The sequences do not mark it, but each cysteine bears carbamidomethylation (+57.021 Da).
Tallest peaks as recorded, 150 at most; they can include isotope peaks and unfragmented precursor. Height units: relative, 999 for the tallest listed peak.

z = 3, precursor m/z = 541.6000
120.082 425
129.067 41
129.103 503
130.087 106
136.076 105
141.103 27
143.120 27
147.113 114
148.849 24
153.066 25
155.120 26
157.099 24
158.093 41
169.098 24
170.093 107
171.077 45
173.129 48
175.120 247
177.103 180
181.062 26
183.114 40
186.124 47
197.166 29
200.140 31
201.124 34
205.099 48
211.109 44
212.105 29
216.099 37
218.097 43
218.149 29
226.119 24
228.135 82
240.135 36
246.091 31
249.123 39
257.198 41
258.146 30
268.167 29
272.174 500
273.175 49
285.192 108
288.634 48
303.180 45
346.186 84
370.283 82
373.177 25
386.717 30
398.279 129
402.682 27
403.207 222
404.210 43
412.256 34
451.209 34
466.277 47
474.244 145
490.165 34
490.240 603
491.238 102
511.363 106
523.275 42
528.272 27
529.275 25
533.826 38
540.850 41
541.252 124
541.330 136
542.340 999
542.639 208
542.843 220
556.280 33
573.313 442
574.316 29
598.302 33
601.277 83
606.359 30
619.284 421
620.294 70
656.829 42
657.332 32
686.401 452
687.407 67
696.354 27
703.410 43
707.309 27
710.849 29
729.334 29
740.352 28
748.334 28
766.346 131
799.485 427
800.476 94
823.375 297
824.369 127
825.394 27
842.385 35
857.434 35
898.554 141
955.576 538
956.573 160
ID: VQKEDSIGFESGGNR (near certain)
Modifications: none
Formula: C67H107N21O26
Share of listed intensity explained: 26%
Bond coverage: 8 of 14
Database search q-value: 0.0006
Observed mass: 1621.778 Da
Ion assignments:
y5: 490.240
imm. F: 120.082
y6: 619.284
y8: 823.375
y1: 175.120
y4: 403.207
y7: 766.346
y3: 346.186
y6-H2O: 601.277
b2: 228.135
b2-NH3: 211.109
y4+i: 404.210
y1-NH3: 158.093
int. SIG-H2O: 240.135
b8: 857.434
a2: 200.140
int. SIG: 258.146
y7-H2O: 748.334
int. KED: 373.177

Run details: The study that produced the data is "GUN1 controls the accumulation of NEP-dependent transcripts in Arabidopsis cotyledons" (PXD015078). The analysed material came from Arabidopsis thaliana. Sample details: strain: Col-0; genotype: wild type; material: seedlings (cotyledons); treatment: lincomycin; time: 6 days after sowing; extract: soluble protein fraction. Digestion of the proteins employed trypsin. The mass spectrometer used for acquisition was Q Exactive.